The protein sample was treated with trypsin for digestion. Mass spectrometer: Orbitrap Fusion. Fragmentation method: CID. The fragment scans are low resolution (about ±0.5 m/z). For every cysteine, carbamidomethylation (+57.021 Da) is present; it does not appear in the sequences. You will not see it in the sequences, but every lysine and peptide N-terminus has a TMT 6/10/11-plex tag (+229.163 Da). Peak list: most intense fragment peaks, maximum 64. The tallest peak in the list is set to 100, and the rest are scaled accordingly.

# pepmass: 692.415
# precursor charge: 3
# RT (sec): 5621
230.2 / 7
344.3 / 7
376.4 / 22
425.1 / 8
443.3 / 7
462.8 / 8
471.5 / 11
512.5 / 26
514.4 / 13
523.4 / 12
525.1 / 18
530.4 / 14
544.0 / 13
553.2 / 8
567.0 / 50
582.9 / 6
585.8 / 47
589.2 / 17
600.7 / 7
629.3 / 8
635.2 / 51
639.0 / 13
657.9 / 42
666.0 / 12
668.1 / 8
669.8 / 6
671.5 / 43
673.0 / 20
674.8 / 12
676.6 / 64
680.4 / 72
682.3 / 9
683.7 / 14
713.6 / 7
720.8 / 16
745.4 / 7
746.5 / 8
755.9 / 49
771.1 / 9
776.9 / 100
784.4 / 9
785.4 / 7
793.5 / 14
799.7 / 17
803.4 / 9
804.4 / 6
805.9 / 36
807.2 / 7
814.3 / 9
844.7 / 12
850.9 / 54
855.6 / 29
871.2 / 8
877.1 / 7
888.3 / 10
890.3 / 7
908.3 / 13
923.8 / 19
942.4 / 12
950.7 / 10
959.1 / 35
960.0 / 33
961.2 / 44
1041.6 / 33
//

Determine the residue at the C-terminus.
Lysine, written K.

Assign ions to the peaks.
376.4 -> y1 +K, 425.1 -> y3 2+ +KD, 525.1 -> y5 2+ +AE, 589.2 -> y6 2+ +E, 639.0 -> y7 2+ +V, 682.3 -> y8 2+ +S, 746.5 -> y9 2+ +Q, 803.4 -> y10 2+ +L, 888.3 -> y12 2+ +GL, 514.4 -> b8 2+, 850.9 -> b12 2+, 443.3 -> a3

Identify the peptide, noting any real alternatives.
AGLLQSVEAEKDK [very high, 99%]

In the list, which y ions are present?
y1, y3, y5, y6, y7, y8, y9, y10 and y12.

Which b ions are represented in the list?
b8 and b12.

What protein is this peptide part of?
Calcium-binding and coiled-coil domain-containing protein 1 (CALCOCO1, Q9P1Z2), residues 413 to 425.

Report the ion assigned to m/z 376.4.
At m/z 376.4 the ion is y1, which denotes the last residue (K), charge 1+.